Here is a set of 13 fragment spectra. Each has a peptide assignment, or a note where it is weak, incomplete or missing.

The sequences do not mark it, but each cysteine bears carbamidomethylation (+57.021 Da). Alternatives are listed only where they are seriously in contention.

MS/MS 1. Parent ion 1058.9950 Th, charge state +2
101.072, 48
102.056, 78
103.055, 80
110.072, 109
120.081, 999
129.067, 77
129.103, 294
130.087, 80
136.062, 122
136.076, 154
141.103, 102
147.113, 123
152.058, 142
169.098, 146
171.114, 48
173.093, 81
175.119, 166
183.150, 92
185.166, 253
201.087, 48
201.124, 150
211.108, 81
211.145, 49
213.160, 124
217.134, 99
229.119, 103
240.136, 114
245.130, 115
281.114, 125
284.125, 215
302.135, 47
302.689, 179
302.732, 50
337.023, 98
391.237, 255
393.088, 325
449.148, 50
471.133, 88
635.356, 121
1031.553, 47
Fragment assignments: no ion series assigned
Proposed sequence: no confident match

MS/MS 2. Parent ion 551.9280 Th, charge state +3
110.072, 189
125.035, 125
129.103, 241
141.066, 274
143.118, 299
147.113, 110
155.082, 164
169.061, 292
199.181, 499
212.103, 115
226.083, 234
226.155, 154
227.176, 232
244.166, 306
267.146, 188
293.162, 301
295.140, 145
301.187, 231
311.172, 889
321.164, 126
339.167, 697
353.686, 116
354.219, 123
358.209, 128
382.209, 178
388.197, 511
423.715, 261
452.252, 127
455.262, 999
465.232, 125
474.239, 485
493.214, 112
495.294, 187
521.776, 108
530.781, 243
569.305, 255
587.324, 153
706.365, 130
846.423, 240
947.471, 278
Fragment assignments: no ion series assigned
Proposed sequence: no confident match

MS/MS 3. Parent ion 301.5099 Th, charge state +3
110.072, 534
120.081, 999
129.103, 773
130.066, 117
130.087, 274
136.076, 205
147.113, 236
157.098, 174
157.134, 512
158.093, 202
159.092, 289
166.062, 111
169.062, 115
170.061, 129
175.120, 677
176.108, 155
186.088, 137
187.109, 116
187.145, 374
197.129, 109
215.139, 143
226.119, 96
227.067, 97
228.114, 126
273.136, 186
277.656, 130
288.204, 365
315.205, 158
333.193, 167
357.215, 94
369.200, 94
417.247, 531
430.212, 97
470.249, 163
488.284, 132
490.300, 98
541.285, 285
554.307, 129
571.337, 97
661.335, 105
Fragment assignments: 147.11 -> y1 +K, 333.19 -> y2 +W, 661.34 -> y5 +DVN, 357.22 -> b3 +LKD, 129.10 -> y1-H2O, 130.09 -> y1-NH3, 430.21 -> y3-NH3, 159.09 -> immonium W
Proposed sequence: LKDVNWK
Estimated probability: 70%
Close rivals: another sequence or form (prob. 30%)

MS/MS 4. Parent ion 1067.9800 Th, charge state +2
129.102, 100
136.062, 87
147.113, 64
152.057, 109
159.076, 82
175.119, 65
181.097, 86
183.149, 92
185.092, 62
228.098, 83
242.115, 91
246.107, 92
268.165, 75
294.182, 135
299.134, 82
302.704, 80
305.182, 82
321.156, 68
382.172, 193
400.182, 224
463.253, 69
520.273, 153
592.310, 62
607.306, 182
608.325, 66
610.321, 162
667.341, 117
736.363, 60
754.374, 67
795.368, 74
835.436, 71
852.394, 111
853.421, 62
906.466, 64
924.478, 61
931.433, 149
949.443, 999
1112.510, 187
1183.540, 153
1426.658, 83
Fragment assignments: no ion series assigned
Proposed sequence: unknown

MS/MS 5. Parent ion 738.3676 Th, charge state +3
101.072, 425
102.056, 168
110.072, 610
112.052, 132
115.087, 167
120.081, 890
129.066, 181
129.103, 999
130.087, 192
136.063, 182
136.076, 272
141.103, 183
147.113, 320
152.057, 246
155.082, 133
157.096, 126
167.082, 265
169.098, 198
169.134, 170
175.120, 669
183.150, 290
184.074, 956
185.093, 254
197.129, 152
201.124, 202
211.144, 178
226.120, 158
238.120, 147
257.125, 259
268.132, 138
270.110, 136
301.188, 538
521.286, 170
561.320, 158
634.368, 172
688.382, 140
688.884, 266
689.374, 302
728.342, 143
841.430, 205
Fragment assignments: no ion series assigned
Proposed sequence: unknown

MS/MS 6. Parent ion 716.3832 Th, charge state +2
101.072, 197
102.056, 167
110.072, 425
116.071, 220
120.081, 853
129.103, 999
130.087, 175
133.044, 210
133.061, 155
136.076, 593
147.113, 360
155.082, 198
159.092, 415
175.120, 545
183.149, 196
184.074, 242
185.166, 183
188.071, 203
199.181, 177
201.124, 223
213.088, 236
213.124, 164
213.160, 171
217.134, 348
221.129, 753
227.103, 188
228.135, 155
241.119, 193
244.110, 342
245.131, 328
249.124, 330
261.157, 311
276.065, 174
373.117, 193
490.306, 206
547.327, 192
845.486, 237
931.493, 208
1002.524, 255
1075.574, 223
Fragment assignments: no ion series assigned
Proposed sequence: no reliable match

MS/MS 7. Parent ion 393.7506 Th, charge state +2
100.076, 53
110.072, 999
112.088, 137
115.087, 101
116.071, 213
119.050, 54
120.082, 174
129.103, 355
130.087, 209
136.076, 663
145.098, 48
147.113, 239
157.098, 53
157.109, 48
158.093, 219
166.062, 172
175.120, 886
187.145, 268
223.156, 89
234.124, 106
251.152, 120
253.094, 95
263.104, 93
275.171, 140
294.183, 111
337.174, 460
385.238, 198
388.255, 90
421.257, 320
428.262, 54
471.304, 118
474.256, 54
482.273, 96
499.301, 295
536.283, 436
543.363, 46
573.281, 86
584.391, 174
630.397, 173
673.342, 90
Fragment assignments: 175.12 -> y1 +R, 543.36 -> y5, 630.40 -> y6 +S, 428.26 -> b4, 499.30 -> b5 +A, 157.11 -> y1-H2O, 158.09 -> y1-NH3, 482.27 -> b5-NH3, 471.30 -> a5, 385.24 -> p-NH3++, 112.09 -> immonium R-NH3
Proposed sequence: RSALALR
Estimated probability: 90%
Chemical formula: C33H63N13O9; Calculated monoisotopic mass: 785.4872 Da; Organism: Neurospora crassa

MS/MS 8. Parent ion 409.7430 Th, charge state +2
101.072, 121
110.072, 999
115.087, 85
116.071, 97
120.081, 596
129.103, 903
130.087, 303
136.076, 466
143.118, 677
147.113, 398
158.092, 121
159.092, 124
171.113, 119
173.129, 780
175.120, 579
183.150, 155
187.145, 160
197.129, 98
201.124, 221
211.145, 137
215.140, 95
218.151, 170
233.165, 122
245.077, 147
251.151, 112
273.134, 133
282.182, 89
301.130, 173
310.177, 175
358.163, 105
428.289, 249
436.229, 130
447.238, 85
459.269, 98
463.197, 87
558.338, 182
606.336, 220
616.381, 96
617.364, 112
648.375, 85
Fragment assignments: 147.11 -> y1 +K, 218.15 -> y2 +A, 428.29 -> y4 +PL, 648.38 -> y6 +GY, 171.11 -> b2 +GL, 129.10 -> y1-H2O, 130.09 -> y1-NH3, 201.12 -> y2-NH3, 143.12 -> a2, 282.18 -> internal-PLA, 136.08 -> immonium Y
Proposed sequence: GLGYPLAK
Estimated probability: 75%
Close rivals: another sequence or form (prob. 25%)

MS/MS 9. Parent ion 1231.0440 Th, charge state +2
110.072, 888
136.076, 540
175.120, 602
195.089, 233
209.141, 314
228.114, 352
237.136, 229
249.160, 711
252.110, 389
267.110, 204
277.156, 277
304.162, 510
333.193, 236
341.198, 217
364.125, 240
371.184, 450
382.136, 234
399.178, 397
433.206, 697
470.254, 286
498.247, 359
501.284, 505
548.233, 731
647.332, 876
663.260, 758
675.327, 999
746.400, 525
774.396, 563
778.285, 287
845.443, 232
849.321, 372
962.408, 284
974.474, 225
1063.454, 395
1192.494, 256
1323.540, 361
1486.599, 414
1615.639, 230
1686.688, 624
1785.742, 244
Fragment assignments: no ion series assigned
Proposed sequence: none found

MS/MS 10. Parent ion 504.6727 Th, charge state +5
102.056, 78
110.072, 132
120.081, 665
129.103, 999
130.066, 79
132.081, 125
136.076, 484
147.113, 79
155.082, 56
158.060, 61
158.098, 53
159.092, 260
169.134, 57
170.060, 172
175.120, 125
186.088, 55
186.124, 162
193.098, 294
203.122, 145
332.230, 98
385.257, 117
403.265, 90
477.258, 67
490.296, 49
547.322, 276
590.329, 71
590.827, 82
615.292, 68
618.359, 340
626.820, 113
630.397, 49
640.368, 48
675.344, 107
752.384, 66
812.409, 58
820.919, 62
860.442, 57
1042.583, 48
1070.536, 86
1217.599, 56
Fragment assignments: no ion series assigned
Proposed sequence: no peptide assigned

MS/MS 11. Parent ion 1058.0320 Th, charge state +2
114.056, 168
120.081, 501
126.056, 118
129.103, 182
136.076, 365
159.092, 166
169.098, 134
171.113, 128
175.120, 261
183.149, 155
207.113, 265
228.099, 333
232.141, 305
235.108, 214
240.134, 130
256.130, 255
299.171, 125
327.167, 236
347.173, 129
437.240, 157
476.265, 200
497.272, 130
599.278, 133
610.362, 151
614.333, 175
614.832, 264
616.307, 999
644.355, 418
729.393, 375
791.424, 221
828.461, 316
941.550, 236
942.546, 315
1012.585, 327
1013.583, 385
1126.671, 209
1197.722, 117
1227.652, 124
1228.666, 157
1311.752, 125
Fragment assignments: no ion series assigned
Proposed sequence: unknown

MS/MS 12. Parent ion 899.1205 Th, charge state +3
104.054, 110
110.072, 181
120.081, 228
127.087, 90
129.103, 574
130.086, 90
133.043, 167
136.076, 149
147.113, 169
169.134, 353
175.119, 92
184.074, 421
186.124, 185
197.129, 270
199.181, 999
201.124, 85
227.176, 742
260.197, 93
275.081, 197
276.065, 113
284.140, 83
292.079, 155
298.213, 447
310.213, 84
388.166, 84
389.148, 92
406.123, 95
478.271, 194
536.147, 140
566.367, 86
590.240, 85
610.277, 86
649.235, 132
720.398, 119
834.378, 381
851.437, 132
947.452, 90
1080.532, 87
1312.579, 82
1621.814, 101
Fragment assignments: no ion series assigned
Proposed sequence: not identified

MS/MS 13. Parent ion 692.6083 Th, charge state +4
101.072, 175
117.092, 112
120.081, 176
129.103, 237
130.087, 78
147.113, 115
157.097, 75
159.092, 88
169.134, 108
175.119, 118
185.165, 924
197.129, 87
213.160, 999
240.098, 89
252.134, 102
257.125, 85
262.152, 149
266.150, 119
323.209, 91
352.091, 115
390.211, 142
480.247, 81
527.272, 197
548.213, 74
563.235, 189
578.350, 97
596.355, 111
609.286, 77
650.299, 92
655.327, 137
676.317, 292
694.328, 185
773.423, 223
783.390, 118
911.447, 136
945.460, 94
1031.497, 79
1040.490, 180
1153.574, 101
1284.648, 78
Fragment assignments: no ion series assigned
Proposed sequence: no reliable match

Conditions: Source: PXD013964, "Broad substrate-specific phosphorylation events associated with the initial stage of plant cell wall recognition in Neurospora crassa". Sample source (organism): Neurospora crassa. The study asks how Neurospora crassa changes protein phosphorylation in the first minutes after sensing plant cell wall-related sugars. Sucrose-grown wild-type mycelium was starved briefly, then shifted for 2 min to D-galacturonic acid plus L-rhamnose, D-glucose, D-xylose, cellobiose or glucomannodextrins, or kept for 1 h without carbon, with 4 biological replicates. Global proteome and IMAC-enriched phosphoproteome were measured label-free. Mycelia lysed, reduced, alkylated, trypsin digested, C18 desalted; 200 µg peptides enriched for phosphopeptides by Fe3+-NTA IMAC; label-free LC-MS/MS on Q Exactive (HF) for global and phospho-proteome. Digestion: trypsin.